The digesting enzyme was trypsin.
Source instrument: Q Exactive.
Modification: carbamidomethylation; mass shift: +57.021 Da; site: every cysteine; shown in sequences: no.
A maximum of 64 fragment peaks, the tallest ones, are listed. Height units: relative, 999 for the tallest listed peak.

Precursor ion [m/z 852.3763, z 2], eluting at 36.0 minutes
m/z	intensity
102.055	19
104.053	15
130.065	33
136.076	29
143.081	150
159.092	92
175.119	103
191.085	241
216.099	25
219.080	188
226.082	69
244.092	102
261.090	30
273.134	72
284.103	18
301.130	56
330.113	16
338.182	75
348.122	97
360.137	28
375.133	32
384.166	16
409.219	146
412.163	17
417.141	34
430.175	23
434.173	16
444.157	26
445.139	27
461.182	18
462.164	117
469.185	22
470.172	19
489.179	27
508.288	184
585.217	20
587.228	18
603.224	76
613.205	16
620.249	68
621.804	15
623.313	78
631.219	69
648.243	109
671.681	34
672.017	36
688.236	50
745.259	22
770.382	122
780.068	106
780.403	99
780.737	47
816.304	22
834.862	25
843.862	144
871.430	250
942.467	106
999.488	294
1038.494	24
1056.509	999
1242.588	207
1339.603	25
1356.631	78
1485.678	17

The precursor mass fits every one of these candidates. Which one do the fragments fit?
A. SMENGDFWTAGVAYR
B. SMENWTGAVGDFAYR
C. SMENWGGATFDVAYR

C
Series b and y, matched ions: 11 for A, 12 for B and 18 for C.

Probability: 99%
Identified fragments: y1 +R (175.119) | y2 +Y (338.182) | y3 +A (409.219) | y4 +V (508.288) | y5 +D (623.313) | y6 +F (770.382) | y7 +T (871.430) | y8 +A (942.467) | y9 +G (999.488) | y10 +G (1056.509) | y11 +W (1242.588) | y11++ (621.804) | y12 +N (1356.631) | y13 +E (1485.678) | b2 +SM (219.080) | b3 +E (348.122) | b4 +N (462.164) | b5 +W (648.243) | y10-H2O (1038.494) | y12-NH3 (1339.603) | b3-H2O (330.113) | b4-H2O (444.157) | b4-NH3 (445.139) | b5-NH3 (631.219) | b6-NH3 (688.236) | b7-NH3 (745.259) | b8-NH3 (816.304) | a2 (191.085) | a4 (434.173) | a5 (620.249) | p-NH3++ (843.862) | int. EN-CO (216.099) | int. EN-H2O (226.082) | int. EN (244.092) | int. ME (261.090) | int. NW-CO (273.134) | int. NW (301.130) | int. MEN (375.133) | int. ENW-H2O (412.163) | int. ENW (430.175) | E immonium (102.055) | M immonium (104.053) | Y immonium (136.076) | W immonium (159.092)